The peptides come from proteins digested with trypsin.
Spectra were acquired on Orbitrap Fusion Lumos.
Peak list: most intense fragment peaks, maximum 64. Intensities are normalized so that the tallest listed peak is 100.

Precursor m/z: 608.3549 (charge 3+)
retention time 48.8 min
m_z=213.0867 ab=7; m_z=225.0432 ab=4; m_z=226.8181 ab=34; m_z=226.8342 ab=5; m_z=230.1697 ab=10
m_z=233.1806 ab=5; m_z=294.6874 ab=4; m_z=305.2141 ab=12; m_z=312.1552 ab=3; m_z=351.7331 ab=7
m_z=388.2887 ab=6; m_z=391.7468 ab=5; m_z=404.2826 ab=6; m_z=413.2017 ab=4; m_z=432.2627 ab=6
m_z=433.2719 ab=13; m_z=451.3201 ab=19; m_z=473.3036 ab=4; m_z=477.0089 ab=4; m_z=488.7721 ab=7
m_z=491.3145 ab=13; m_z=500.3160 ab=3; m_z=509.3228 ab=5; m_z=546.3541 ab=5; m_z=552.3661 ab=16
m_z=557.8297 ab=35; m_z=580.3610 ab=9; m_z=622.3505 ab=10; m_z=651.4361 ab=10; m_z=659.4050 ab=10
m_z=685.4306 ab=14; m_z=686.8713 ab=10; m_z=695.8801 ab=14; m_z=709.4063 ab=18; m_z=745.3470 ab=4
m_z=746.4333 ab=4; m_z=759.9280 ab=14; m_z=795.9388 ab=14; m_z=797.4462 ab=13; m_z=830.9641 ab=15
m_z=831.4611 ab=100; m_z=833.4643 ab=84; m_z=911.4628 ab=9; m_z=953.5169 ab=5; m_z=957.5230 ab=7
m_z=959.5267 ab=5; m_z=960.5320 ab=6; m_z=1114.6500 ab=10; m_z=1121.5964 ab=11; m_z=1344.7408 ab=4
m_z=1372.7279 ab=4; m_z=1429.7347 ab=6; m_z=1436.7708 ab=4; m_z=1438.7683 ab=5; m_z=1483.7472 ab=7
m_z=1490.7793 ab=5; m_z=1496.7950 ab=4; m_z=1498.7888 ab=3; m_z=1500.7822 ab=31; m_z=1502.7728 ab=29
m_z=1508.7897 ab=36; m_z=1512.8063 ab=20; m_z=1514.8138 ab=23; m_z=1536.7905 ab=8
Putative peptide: [+304.2071]-QIRPLSDEEK[+304.2071] [0.99]
Modifications: a TMTpro tag on the N-terminus and a TMTpro tag on K10; Error: -0.9 ppm; Cleavages seen: 8 of 9; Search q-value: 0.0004; Neutral mass: 1822.043 Da; Order not fixed by the main ion series: P4-L5
Assigned peaks:
mz,ion
305.2141,whole tag
351.7331,b3^2
391.7468,b4-NH3^2
413.2017,PLSD internal
433.2719,b1
451.3201,y1
491.3145,b6-H2O^2
500.3160,b6^2
546.3541,b2
557.8297,b7^2
580.3610,y2
622.3505,b8^2
685.4306,b3-NH3
686.8713,b9^2
709.4063,y3
911.4628,y5
1114.6500,b7
1121.5964,y7
1344.7408,a9
1372.7279,b9